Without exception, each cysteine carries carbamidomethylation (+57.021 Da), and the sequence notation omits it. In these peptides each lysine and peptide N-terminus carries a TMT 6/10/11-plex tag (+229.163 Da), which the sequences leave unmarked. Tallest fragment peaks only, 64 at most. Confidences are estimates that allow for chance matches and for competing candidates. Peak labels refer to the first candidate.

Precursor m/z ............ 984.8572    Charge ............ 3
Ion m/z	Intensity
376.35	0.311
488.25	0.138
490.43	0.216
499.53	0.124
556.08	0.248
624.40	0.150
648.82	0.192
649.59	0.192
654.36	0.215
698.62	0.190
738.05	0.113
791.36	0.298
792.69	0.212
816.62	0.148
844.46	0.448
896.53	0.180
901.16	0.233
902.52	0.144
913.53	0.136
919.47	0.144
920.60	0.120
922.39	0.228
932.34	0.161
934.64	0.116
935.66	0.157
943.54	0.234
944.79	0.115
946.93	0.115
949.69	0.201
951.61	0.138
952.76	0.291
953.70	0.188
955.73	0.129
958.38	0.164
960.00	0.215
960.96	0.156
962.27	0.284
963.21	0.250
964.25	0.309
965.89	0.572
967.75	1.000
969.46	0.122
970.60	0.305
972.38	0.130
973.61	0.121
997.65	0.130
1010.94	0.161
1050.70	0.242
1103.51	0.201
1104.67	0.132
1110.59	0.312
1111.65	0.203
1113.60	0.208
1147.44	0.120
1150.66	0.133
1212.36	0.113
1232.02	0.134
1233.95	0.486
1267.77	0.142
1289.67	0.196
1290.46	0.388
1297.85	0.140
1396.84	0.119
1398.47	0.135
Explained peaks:
376.35  y1
488.25  b2
654.36  y3
698.62  b10^2+
791.36  y4
902.52  y5-NH3
919.47  y5
922.39  y12^2+
997.65  b7
1103.51  y7
1104.67  y7 iso1
1110.59  b8
1111.65  b8 iso1
1232.02  b18^2+
1297.85  y19^2+
Putative peptide: EEPPTTLLWVQYYLAQHYDK - confident
Formula: C134[13C]8H208N28[15N]2O38 | Calculated mass: 2951.5475 Da | Precursor mass error: +0.8 ppm | Matched intensity: 22% | Bond coverage: 11 of 19 | From protein: N-alpha-acetyltransferase 15, NatA auxiliary subunit (NAA15, Q9BXJ9) | Organism: Homo sapiens | Measured neutral mass: 2951.550 Da

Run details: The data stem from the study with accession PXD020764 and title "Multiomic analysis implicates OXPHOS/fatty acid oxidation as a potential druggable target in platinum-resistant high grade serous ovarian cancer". Origin (species): Homo sapiens. Sample details: material: cells; health: high grade serous ovarian cancer; extract: acetyl-lysine peptide enrichment (acetylome); multiplexed conditions: cell line pairs (platinum-sensitive and resistant), carboplatin 8 h, 24 h or vehicle, plus bridge channel. Enzyme used for proteolysis: trypsin. The instrument was Orbitrap Fusion, and the fragmentation method was CID. Fragment tolerance: 0.5 m/z.